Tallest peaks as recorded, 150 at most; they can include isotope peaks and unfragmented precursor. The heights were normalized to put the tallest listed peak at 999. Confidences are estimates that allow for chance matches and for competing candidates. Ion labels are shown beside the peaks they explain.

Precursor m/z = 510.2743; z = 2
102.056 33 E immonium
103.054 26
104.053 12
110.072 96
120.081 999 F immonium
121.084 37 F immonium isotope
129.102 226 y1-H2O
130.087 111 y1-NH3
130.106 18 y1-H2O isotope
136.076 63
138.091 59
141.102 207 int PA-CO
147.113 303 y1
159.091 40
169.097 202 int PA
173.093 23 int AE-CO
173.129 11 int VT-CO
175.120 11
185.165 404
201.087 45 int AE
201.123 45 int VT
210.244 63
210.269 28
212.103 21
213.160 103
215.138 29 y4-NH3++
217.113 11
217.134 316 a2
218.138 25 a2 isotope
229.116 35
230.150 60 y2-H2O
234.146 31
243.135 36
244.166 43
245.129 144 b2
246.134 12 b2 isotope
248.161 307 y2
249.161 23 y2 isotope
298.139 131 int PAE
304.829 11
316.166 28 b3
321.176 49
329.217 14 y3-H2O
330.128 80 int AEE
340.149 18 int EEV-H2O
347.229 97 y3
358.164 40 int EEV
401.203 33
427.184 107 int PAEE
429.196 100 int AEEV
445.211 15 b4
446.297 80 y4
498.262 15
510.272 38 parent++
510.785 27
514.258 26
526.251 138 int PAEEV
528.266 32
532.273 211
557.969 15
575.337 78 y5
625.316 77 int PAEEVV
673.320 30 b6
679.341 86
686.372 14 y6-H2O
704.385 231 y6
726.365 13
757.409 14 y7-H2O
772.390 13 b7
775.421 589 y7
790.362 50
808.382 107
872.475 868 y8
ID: FPAEEVVTK
Match probability: 99%
Modified residues: none
Elemental formula: C47H74N10O15
Source protein: DNA ligase (ligA, O31498)
Protein positions: 311-319
Organism: Bacillus subtilis
Neutral mass: 1018.534 Da

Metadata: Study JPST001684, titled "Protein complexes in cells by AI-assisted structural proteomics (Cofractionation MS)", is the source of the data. The sample is from Bacillus subtilis subsp. subtilis str. 168. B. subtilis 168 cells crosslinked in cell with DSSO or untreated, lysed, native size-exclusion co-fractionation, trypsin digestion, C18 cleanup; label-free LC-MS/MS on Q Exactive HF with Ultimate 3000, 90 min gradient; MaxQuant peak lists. The sample: strain: 168. Proteins were subjected to digestion with trypsin.